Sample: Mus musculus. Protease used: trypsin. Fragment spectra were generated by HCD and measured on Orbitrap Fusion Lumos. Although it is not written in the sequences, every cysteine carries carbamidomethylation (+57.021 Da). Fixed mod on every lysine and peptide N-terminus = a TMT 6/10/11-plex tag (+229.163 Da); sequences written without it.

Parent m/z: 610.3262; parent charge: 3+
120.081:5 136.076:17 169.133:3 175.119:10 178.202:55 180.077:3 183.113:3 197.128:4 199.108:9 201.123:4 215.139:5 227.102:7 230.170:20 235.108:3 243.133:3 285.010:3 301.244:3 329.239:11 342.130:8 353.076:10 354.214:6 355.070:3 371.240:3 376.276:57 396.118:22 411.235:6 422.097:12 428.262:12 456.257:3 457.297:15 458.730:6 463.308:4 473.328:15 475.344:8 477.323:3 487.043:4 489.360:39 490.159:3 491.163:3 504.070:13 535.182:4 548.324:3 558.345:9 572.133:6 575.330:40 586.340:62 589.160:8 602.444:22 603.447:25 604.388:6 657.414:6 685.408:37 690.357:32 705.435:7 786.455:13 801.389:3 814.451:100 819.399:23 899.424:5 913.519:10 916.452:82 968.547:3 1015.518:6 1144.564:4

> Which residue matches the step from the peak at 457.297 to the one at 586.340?
Peak-to-peak difference 129.043; matches glutamate (E), residue mass 129.043.

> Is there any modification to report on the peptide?
Modifications to report: none.

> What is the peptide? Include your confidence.
  VQEVEVPEDFGPVR - 0.99

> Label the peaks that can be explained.
ion	m/z
imm. F	120.081
internal-VP-CO	169.133
y1	175.119
internal-VP	197.128
internal-PE-CO	199.108
internal-PE	227.102
intact tag	230.170
a1	301.244
b1	329.239
internal-PED	342.130
y3-NH3	354.214
y3	371.240
y4-NH3	411.235
y4	428.262
b2	457.297
y8^2	458.730
a3	558.345
y5	575.330
b3	586.340
a4	657.414
b4	685.408
y6	690.357
a5	786.455
y7-H2O	801.389
b5	814.451
y7	819.399
y8-NH3	899.424
b6	913.519
y8	916.452
y9	1015.518
y10	1144.564

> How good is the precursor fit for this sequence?
The m/z calculates to 610.3263, so the error is -0.1 ppm.

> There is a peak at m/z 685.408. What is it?
Identity of m/z 685.408: b4 - the first 4 residues (VQEV), charge 1+.